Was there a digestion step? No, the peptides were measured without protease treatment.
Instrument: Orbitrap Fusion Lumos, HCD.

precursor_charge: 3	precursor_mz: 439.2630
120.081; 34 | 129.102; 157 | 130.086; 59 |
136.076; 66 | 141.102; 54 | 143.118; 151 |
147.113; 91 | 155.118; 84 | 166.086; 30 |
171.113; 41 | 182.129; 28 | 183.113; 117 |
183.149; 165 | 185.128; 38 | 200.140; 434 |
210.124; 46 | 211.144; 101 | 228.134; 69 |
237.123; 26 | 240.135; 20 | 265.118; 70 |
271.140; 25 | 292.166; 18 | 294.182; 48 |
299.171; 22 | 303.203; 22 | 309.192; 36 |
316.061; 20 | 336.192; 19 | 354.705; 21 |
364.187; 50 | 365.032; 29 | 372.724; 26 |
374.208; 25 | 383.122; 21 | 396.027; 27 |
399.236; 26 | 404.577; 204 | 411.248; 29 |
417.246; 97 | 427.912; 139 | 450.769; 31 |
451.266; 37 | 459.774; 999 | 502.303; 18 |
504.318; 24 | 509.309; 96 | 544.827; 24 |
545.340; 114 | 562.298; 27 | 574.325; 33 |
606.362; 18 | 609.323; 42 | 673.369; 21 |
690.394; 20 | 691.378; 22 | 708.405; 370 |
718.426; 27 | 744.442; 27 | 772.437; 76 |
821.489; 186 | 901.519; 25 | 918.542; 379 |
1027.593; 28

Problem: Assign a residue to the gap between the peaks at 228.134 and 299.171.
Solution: The two peaks differ by 71.037; this matches alanine (A), residue mass 71.037.

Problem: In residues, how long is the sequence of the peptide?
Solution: 12 amino acid residues.

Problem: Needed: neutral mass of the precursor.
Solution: A neutral mass of 1314.767 Da follows from (m/z − 1.00728) × 3.

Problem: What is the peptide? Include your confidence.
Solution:
1. NLAVPLYKNGVK (prob. 99%)

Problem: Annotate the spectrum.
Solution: 147.113 (y1); 303.203 (y3); 417.246 (y4); 545.340 (y5); 708.405 (y6); 354.705 (y6(2+)); 821.489 (y7); 411.248 (y7(2+)); 918.542 (y8); 459.774 (y8(2+)); 509.309 (y9(2+)); 544.827 (y10(2+)); 228.134 (b2); 299.171 (b3); 129.102 (y1-18); 130.086 (y1-17); 399.236 (y4-18); 691.378 (y6-17); 901.519 (y8-17); 451.266 (y8-17(2+)); 210.124 (b2-18); 200.140 (a2); 143.118 (int AV-28); 171.113 (int AV); 183.149 (int PL-28); 185.128 (int LA); 211.144 (int PL); 271.140 (int NGV); 292.166 (int YK); 374.208 (int PLY); 502.303 (int PLYK); 673.369 (int PLYKNG); 136.076 (imm(Y))

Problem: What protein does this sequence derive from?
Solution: Carbamoyl-phosphate synthase [ammonia], mitochondrial (CPS1, P31327), residues 1063 to 1074.